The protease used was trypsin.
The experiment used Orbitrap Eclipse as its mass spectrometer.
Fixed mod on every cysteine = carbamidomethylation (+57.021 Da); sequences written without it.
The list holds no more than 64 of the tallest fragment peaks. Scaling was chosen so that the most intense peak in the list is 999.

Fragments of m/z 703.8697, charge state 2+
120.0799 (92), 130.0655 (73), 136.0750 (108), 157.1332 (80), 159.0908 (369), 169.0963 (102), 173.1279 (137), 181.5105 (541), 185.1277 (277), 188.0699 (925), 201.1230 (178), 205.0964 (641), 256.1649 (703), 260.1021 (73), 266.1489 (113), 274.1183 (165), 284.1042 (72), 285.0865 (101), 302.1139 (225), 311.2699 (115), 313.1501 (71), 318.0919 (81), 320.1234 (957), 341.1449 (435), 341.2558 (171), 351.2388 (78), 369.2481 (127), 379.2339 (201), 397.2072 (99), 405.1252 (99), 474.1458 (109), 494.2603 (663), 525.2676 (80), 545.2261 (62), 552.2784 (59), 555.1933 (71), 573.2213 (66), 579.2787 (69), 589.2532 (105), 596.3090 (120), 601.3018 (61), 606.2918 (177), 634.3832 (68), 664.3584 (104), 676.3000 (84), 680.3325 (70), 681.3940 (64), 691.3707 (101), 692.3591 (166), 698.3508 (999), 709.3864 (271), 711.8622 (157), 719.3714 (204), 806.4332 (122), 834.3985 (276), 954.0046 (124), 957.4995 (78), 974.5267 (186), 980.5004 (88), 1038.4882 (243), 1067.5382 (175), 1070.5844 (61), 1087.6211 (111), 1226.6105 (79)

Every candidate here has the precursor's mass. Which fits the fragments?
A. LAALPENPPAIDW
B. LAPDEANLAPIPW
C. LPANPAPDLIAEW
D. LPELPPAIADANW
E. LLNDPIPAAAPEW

Option: A; peptide: LAALPENPPAIDW. Matched b and y fragment ions: 12 for A, 3 for B, 1 for C, 2 for D and 1 for E.

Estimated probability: 99%
Assigned peaks:
ion	m/z
a2	157.13
W immonium	159.09
internal PA	169.10
b2	185.13
y1	205.10
b3	256.16
internal PPA	266.15
y2-H2O	302.11
y2	320.12
internal PEN	341.14
a4	341.26
b4-H2O	351.24
b4	369.25
internal PPAI	379.23
internal PAID	397.21
internal PPAID	494.26
y5	601.30
y6-H2O	680.33
a7	681.39
b7-H2O	691.37
b7-NH3	692.36
y6	698.35
b7	709.39
b8	806.43
b10-NH3	957.50
b10	974.53
y9	1038.49
b11-NH3	1070.58
b11	1087.62